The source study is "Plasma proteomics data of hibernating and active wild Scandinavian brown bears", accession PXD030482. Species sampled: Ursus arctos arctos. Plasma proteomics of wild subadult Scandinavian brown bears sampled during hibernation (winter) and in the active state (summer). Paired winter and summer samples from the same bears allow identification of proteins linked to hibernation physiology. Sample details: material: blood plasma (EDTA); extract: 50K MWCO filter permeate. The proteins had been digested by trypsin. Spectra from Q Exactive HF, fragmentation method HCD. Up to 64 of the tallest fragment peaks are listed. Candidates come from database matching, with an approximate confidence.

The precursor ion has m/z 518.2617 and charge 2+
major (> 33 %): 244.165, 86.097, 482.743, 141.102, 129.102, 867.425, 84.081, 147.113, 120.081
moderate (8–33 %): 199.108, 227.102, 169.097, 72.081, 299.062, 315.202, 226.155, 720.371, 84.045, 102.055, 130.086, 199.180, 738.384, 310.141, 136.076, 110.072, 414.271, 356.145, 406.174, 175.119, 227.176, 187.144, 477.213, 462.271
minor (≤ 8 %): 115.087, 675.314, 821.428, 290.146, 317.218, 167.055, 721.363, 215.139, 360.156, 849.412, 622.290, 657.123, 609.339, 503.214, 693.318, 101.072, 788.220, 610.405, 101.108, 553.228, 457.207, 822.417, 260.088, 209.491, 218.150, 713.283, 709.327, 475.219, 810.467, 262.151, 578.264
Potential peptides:
  APET[Formyl]FFAPK | probable, 90%
Modifications: formylation on T4; Chemical formula: C50H70N10O14; Calculated monoisotopic mass: 1034.5073 Da; Mass error: +1.5 ppm; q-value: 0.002; Source protein: Pentraxin family member (CRP, A0A452R8V7); Position in protein: 103-111; Neutral mass: 1034.509 Da; Residues the ladder does not order: none
Fragment annotation:
ion	m/z
immonium E-18	84.05
immonium K-17	84.08
immonium K	101.11
immonium E	102.06
immonium F	120.08
y1-18	129.10
y1-17	130.09
a2	141.10
y1	147.11
b2	169.10
int PE-28	199.11
y2-18	226.16
int PE	227.10
y2	244.17
y3	315.20
int PET[Formyl]	356.15
y4	462.27
y8^2	482.74
int PET[Formyl]F	503.21
int ET[Formyl]FF	553.23
y5	609.34
y6-18	720.37
y6	738.38
y7-18	849.41
y7	867.43